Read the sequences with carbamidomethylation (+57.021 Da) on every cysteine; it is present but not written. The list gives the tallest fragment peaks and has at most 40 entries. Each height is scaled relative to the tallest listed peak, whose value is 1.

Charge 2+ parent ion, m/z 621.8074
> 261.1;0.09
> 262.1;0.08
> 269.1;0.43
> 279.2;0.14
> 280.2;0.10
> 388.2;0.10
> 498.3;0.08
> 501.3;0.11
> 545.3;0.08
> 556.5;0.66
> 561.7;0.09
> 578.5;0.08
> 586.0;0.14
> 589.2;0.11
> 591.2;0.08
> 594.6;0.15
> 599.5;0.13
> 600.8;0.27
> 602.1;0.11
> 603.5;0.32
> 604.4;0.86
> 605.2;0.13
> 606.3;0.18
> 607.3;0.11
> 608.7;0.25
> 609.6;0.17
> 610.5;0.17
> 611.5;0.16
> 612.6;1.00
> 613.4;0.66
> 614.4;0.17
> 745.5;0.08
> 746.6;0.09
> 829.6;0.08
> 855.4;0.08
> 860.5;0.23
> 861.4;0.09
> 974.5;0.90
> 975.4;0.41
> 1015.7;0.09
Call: MHNDMLLAAAR, probability 99%
Explained intensity: 47%
Bonds covered: 7 of 10
Protein match: Malic enzyme (KP509_23G008600, A0A8T2RZW6)
Residues: 509-519
Organism: Ceratopteris richardii
Precursor neutral mass: 1241.600 Da
Annotated peaks: 269.1 [b2], 388.2 [y4], 498.3 [b4], 501.3 [y5], 556.5 [y10^2], 612.6 [precursor-18^2], 614.4 [y6], 745.5 [y7], 855.4 [b7], 860.5 [y8], 861.4 [y8 isotope], 974.5 [y9], 975.4 [y9 isotope]

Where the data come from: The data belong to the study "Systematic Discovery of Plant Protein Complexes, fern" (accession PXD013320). Material from Ceratopteris richardii was analysed. The sample: run type: fraction series; material: frond extract; extract: native extract, size exclusion chromatography. The enzyme used for digestion was trypsin. Acquisition instrument: Orbitrap Fusion. Fragment m/z values are accurate only to about 0.5.